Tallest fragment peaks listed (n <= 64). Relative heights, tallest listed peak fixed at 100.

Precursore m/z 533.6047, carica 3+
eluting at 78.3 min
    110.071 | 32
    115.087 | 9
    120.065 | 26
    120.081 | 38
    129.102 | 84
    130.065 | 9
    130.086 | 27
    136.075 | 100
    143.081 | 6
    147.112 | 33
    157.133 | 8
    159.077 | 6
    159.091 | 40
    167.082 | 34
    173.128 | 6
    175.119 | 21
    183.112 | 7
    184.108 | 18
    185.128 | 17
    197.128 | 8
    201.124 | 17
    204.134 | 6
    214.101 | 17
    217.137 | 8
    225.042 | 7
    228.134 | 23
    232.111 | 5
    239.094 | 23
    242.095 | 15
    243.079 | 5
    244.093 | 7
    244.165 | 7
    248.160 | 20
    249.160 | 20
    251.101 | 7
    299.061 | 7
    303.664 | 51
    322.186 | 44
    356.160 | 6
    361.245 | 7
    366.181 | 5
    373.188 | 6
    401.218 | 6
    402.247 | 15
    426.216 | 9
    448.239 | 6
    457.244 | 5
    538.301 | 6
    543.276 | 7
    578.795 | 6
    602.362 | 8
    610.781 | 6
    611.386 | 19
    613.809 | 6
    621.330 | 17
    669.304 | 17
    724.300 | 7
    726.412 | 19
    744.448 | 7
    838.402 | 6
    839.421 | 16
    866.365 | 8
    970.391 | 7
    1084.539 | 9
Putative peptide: QMIAAGDWDHLLTK
Estimated confidence: 99%
Modifications: none | Chemical formula: C71H111N19O21S | Calculated mass: 1597.7923 Da | Precursor error: +0.0 ppm | Backbone bonds with an ion: 7 of 13 | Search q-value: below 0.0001 | Protein: Mannose-6-phosphate isomerase (pmi, Q59935) | Taxon: Streptococcus mutans | Residues whose order the peaks leave open: Q1-I3, G6-W8, H10-L11
Labelled peaks:
110.071 immonium H
129.102 y1-H2O+
130.086 y1-NH3+
147.112 y1+
159.091 immonium W
232.111 a2+
242.095 b2-H2O+
243.079 b2-NH3+
244.093 internal AGD
248.160 y2+
356.160 b3-NH3+
361.245 y3+
373.188 b3+
426.216 b4-H2O+
448.239 y7-NH3++
610.781 b11-H2O++
611.386 y5+
613.809 y11++
669.304 b7-H2O+
726.412 y6+
1084.539 y9+

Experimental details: Taxonomy: Streptococcus mutans serotype C. Sample conditions: material: cytoplasmic membrane; medium: Terleckyj defined medium; genotype: wild type. Protease for the digest: trypsin. Instrument: Q Exactive HF.